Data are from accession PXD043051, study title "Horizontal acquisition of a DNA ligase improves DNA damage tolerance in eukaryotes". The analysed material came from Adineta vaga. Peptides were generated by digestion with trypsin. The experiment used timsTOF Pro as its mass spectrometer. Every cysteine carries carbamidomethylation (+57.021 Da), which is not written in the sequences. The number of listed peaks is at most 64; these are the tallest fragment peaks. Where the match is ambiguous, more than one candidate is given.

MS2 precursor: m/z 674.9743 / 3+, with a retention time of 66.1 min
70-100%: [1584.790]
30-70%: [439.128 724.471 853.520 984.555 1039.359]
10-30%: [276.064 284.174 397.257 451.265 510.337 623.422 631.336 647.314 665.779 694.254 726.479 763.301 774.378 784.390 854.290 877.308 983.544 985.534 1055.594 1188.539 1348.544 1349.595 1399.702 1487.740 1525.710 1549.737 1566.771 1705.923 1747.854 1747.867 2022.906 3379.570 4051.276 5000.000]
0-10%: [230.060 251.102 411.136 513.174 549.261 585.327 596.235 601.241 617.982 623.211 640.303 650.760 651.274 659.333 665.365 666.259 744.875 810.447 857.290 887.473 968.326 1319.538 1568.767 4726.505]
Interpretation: CDYPSACNAMETLLIHK, 99%
Share of listed intensity explained: 54%
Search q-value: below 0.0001
Peak labels:
  276.064 b2
  284.174 y2
  397.257 y3
  411.136 a3
  439.128 b3
  510.337 y4
  585.327 y10++
  601.241 int PSACNA
  623.211 b5
  623.422 y5
  666.259 a6
  694.254 b6
  724.471 y6
  784.390 y14-NH3++
  853.520 y7
  854.290 b7
  968.326 b8
  984.555 y8
  1039.359 b9
  1055.594 y9
  1487.740 y13
  1566.771 y14-H2O
  1584.790 y14
  1747.854 y15
  2022.906 prec